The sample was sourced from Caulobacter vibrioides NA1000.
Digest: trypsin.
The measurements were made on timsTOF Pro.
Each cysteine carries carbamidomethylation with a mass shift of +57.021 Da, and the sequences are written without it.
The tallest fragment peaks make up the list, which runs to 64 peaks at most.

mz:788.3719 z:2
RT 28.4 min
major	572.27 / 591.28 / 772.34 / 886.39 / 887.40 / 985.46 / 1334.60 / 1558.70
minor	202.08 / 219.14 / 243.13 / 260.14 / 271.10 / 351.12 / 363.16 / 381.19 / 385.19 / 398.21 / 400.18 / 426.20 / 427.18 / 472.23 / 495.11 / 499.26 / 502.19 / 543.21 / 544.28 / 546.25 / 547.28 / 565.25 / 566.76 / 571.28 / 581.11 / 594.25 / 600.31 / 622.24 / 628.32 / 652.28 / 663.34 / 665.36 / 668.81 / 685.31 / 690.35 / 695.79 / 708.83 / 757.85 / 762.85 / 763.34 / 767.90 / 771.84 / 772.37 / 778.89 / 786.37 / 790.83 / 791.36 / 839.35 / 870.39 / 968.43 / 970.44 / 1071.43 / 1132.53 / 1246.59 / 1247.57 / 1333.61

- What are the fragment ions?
  m/z 571.28: y5
m/z 685.31: y6
m/z 772.34: y7
m/z 886.39: y8
m/z 985.46: y9
m/z 1132.53: y10
m/z 566.76: y10(2+)
m/z 1246.59: y11
m/z 1333.61: y12
m/z 243.13: b2
m/z 591.28: b5
m/z 690.35: b6
m/z 968.43: y9-NH3
m/z 426.20: b4-H2O
m/z 427.18: b4-NH3
m/z 786.37: b7-H2O

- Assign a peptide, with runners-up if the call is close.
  {"ELSNFVNSNSSSYK": 0.99}

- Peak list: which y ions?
  y5, y6, y7, y8, y9, y10, y11 and y12.

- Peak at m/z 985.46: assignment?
  m/z 985.46 = y9; the last 9 residues (VNSNSSSYK), charge 1+.

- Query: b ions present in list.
  b2, b5 and b6.

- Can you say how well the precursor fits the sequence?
  Taking 788.3679 as the calculated m/z, the error equals +5.1 ppm.